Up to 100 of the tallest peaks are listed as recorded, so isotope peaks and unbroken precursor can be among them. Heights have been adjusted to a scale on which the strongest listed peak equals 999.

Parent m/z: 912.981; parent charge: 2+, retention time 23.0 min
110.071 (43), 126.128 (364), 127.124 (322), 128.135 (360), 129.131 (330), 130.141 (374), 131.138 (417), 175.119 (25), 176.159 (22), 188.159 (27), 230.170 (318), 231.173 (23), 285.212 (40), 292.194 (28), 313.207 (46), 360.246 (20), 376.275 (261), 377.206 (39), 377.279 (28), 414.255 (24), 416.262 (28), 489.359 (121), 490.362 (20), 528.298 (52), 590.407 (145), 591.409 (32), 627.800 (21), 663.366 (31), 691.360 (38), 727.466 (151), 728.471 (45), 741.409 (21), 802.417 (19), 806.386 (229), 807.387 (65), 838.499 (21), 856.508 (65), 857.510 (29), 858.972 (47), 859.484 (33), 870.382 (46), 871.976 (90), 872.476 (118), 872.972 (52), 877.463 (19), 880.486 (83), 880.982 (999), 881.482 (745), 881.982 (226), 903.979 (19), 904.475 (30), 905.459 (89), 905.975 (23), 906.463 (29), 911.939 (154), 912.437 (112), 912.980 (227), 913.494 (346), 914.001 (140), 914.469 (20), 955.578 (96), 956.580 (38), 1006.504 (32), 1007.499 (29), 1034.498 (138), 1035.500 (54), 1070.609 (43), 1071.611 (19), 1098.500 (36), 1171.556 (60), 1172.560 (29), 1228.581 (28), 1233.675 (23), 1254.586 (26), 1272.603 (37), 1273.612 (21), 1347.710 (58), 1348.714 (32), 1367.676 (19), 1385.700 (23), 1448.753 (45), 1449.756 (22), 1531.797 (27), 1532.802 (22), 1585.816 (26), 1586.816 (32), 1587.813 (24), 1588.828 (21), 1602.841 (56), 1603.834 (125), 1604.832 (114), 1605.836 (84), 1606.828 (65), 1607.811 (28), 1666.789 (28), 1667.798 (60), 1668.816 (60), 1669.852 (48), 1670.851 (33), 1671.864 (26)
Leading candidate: (+229.16)-M(+15.99)TNYDVEHTIK(+229.16) - 99%
Monoisotopic mass: 1823.9493 Da; Share of listed intensity explained: 73%; Backbone bonds with an ion: 10 of 10; Source protein: Annexin A6 (ANXA6, P08133); Location: 569-579; Neutral mass: 1823.947 Da
Fragment matches: Imm-H (110.071); reporter (126.128); reporter (127.124); reporter (128.135); reporter (129.131); reporter (130.141); reporter (131.138); cleaved tag (230.170); cleaved tag M+1 (231.173); y1 (376.275); b1 (377.206); y1 M+1 (377.279); b2-CH4SO (414.255); y2 (489.359); y2 M+1 (490.362); b3-CH4SO (528.298); y3 (590.407); y3 M+1 (591.409); b4-CH4SO (691.360); y4 (727.466); y4 M+1 (728.471); b5-CH4SO (806.386); b5-CH4SO M+1 (807.387); y5-H2O (838.499); y5 (856.508); y5 M+1 (857.510); b5 (870.382); prec-CH4SO++ (880.982); prec-CH4SO++ M+1 (881.482); prec-CH4SO++ M+2 (881.982); prec-H2O++ (903.979); prec-NH3++ (904.475); b6-CH4SO (905.459); b6-CH4SO M+1 (906.463); prec++ (912.980); y6 (955.578); y6 M+1 (956.580); b7-CH4SO (1034.498); b7-CH4SO M+1 (1035.500); y7 (1070.609); y7 M+1 (1071.611); b7 (1098.500); b8-CH4SO (1171.556); b8-CH4SO M+1 (1172.560); y8 (1233.675); b9-CH4SO (1272.603); b9-CH4SO M+1 (1273.612); y9 (1347.710); y9 M+1 (1348.714); y10 (1448.753); y10 M+1 (1449.756)

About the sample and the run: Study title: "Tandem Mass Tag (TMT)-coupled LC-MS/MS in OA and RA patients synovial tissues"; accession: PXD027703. Origin (species): Homo sapiens. Protein digestion was performed with trypsin. Acquisition: HCD on Q Exactive.